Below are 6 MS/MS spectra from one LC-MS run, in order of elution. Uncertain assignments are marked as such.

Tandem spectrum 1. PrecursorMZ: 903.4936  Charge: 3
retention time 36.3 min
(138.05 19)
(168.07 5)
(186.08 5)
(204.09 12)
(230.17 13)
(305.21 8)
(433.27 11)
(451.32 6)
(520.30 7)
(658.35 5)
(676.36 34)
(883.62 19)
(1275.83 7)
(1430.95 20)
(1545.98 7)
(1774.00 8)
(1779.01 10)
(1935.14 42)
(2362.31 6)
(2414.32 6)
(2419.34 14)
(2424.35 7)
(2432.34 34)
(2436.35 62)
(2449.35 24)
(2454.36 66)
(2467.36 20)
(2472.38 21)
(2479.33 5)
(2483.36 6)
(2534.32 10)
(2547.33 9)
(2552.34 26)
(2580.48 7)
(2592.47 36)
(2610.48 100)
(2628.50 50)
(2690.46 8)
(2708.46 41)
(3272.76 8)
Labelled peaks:
451.32  y1
883.62  y2
1430.95  y4
1545.98  y5
1935.14  y8
433.27  b1
520.30  b2
676.36  b4-H3PO4
2708.46  prec
305.21  cleaved tag
Interpretation: [TMTpro]-QSSS[Phospho]PYEDK[TMTpro]DK[TMTpro]K[TMTpro] - 0.75; [TMTpro]-QSS[Phospho]SPYEDK[TMTpro]DK[TMTpro]K[TMTpro] - 0.20
Same sequence; the site is what is uncertain.
Precursor neutral mass: 2707.459 Da

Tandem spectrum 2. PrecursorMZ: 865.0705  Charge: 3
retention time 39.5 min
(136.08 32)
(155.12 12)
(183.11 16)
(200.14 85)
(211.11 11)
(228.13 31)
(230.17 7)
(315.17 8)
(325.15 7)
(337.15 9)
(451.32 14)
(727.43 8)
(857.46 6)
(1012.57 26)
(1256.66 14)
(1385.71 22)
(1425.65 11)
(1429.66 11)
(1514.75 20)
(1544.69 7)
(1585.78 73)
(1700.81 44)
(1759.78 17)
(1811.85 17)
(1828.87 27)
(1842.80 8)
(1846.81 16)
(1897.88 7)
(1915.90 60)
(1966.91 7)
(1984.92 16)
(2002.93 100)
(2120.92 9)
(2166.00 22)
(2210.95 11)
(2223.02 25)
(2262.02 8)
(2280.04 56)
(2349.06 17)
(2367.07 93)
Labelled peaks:
451.32  y1
727.43  y3
1012.57  y5
228.13  b2
315.17  b3
1897.88  y13-NH3
1984.92  y14-NH3
2262.02  y17-NH3
2349.06  y18-NH3
211.11  b2-NH3
200.14  a2
136.08  imm Y
Interpretation: NLSGGYSSQDAEEQDREFEK[TMTpro] - 0.90
Error: -0.1 ppm
Protein's organism: Rattus norvegicus
Precursor neutral mass: 2592.190 Da
Residues whose order the peaks leave open: N1-L2, G4-D15, R16-E17, F18-E19

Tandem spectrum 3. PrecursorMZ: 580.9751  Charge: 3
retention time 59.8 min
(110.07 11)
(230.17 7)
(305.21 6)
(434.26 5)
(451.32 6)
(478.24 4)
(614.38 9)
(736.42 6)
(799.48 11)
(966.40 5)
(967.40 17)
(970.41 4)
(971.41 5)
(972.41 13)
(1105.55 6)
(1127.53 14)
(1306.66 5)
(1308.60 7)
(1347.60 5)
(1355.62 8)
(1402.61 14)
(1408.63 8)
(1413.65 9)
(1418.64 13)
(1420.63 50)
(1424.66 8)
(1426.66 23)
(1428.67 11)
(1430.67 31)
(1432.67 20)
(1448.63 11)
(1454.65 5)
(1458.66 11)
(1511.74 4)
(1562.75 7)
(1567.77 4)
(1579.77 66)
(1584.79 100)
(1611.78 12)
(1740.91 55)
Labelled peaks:
451.32  y1
614.38  y2
434.26  b1
1127.53  b7
1740.91  prec
305.21  cleaved tag
Interpretation: [TMTpro]-EC[Carbamidomethyl]PSVLDYK[TMTpro] plus a sodium ion in place of a proton (+21.982 Da), site not determined - 0.25; anything else - 0.75
Precursor neutral mass: 1739.903 Da

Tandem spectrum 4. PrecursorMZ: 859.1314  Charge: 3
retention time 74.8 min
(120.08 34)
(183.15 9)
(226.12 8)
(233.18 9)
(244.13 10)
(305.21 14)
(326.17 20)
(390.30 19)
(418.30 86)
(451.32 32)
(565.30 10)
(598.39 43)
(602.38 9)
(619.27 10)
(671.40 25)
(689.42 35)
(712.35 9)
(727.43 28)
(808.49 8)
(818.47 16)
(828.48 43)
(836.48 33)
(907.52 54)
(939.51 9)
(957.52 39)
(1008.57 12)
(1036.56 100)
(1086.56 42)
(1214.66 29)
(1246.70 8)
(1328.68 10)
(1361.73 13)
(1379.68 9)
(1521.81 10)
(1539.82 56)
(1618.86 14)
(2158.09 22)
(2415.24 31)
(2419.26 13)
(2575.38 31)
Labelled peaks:
451.32  y1
598.39  y2
727.43  y3
828.48  y4
957.52  y5
1086.56  y6
1618.86  b12
939.51  y5-H2O
183.15  a2
2575.38  prec
326.17  int. PLD
619.27  int. PSSFAE
120.08  imm F
305.21  cleaved tag
Interpretation: LPSSFAEPLDK[TMTpro]EETEFK[TMTpro] - 0.90
Error: +0.4 ppm
Protein's organism: Rattus norvegicus
Precursor neutral mass: 2574.372 Da
Residues whose order the peaks leave open: L1-K11

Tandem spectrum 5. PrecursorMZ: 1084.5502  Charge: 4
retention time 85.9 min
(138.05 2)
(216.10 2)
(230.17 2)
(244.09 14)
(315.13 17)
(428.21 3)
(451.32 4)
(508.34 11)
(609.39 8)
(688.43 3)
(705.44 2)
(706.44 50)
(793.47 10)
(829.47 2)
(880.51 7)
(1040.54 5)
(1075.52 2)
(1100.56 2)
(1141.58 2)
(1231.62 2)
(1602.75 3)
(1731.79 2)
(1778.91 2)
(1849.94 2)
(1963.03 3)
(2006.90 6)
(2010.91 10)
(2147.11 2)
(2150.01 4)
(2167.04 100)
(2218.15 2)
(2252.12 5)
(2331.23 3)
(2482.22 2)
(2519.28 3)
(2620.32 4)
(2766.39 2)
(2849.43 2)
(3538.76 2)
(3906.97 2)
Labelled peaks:
451.32  y1
508.34  y2
609.39  y3
706.44  y4
793.47  y5
880.51  y6
1040.54  y7
1141.58  y8
244.09  b2
315.13  b3
428.21  b4
688.43  y4-H2O
216.10  a2
829.47  int. PDSPK[TMTpro]
Interpretation: NEAITGPLPDSPK[TMTpro]PMGIDHAIDALSSDFTC[Carbamidomethyl]SSPTGK[TMTpro] - 0.90
Error: +0.5 ppm
Protein's organism: Rattus norvegicus
Precursor neutral mass: 4334.172 Da
Residues whose order the peaks leave open: N1-E2, T5-F28

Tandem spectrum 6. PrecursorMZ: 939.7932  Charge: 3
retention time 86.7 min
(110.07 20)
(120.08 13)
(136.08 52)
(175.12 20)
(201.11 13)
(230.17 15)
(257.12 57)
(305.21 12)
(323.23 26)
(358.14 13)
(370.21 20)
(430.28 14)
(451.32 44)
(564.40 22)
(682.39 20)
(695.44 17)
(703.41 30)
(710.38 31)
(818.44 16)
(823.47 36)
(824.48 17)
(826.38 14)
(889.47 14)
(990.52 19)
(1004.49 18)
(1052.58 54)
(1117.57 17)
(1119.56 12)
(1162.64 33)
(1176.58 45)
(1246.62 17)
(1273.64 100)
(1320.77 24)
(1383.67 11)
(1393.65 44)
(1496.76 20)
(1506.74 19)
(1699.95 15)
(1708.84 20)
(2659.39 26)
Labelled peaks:
451.32  y1
564.40  y2
695.44  y3
824.48  y4
1052.58  y6
305.21  cleaved tag
Interpretation: EM[Oxidation]LAGC[Carbamidomethyl]GAGTC[Carbamidomethyl]QVIVTTPMEMLK[TMTpro] - 0.60; anything else - 0.40
Precursor neutral mass: 2816.358 Da

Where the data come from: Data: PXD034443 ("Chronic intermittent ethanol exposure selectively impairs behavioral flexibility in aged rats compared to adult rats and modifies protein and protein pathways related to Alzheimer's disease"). Species sampled: Rattus norvegicus. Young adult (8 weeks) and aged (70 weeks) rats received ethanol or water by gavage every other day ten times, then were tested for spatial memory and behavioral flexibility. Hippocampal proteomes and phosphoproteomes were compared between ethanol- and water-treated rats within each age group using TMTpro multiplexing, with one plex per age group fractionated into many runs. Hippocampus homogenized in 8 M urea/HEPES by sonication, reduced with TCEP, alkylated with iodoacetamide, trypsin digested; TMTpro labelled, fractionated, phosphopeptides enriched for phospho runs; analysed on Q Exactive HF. Sample conditions: material: hippocampus; time: young adult (8 weeks old at start); tmt mix: ethanol gavage and water gavage rats; fraction: 23. Enzymatic digestion was performed using trypsin. MS/MS acquired on Q Exactive HF.